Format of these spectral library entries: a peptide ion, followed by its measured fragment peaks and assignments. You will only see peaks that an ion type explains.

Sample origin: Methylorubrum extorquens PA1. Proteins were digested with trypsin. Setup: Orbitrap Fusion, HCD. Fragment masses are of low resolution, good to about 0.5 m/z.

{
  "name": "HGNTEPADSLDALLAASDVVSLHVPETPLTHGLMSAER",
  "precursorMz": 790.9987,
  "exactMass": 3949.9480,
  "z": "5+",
  "mz": [451.0, 501.3, 511.8, 539.2, 604.7, 657.0, 692.3, 725.2, 753.4, 763.4, 816.5, 822.4, 840.0, 877.8, 888.0, 909.4, 939.8, 1001.5, 1038.0, 1188.0, 1208.6],
  "intensity": [25, 19, 24, 55, 40, 19, 17, 34, 31, 35, 67, 21, 100, 36, 47, 19, 17, 20, 16, 20, 33],
  "annotation": ["y8^2", "y9^2", "b10^2", "b5", "b12^2", "y12^2", "y19^3", "y20^3", "b15^2", "y7", "y23^3", "b8", "y24^3", "y25^3", "y16^2", "b9", "b19^2", "y9", "y19^2 or y30-H2O^3", "y22^2", "b12"]
}
Conf.: 0.99

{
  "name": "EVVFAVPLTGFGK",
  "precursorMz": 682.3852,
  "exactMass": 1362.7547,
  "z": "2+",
  "mz": [120.1, 201.1, 204.1, 211.0, 229.1, 300.3, 310.1, 328.2, 351.3, 360.4, 408.2, 447.2, 457.1, 458.2, 475.3, 509.3, 518.3, 528.3, 546.3, 547.2, 701.5, 719.5, 720.5, 818.5, 819.6, 889.6, 890.6, 1018.6, 1036.6, 1037.6, 1135.7, 1136.7],
  "intensity": [15, 28, 2, 11, 43, 2, 9, 15, 4, 3, 9, 9, 15, 2, 3, 10, 6, 9, 8, 2, 8, 100, 24, 24, 7, 29, 7, 2, 27, 9, 6, 3],
  "annotation": ["imm F", "a2", "y2", "b2-H2O", "b2", "a3", "b3-H2O", "b3", "y3", "y7^2", "y4", "a4", "b4-H2O", "b4-H2O 13C", "b4", "y5", "a5", "b5-H2O", "b5", "b5 13C", "y7-H2O", "y7", "y7 13C", "y8", "y8 13C", "y9", "y9 13C", "y10-H2O", "y10", "y10 13C", "y11", "y11 13C"]
}
Conf.: 0.99